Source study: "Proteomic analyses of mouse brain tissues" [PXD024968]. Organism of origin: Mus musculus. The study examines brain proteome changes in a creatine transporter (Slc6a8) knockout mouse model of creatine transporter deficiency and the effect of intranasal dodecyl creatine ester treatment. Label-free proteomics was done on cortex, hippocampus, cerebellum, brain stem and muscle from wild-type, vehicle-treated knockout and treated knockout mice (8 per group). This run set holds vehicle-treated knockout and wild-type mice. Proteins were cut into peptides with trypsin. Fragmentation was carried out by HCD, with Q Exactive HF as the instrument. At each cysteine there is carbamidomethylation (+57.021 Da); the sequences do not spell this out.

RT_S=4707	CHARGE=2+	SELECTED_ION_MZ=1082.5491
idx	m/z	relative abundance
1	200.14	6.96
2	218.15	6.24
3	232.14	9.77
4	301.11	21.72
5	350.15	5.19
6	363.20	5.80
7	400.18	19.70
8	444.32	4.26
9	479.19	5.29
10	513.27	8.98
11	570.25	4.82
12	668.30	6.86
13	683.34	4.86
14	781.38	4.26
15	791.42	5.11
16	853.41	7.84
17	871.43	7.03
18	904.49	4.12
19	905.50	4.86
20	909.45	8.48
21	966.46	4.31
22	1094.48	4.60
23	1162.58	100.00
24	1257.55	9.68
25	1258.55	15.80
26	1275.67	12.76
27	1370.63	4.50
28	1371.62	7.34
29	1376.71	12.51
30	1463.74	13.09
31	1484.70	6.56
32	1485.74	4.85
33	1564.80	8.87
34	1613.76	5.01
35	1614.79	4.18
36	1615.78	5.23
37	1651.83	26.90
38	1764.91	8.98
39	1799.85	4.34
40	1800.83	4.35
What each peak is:
232.14,y2+
301.11,b3+
400.18,b4+
513.27,b5+
668.30,y6+
683.34,b7-H2O+
781.38,y7+
909.45,y8+
1162.58,y11+
1275.67,y12+
1376.71,y13+
1463.74,y14+
1564.80,y15+
1651.83,y16+
1764.91,y17+
Best match: DGQVISTSTLPGVQISFSDGR - 99%
Chemical formula: C92H150N26O34 | Calculated mass: 2163.0808 Da | Precursor error: +1.3 ppm | Matched intensity: 64% | Bonds covered: 12 of 20 | Measured neutral mass: 2163.084 Da | Order not fixed by the main ion series: D1-Q3, P11-V13, S16-D19, G20-R21
Probably co-isolated: AKYWELIYEDCMDLIAK, charge 2, m/z 1081.02; its peaks: b2+ 200.14, y2+ 218.15, b3+ 363.20, y4+ 444.32, b7+ 904.49, y9+ 1094.48, y10+ 1257.55, y11+ 1370.63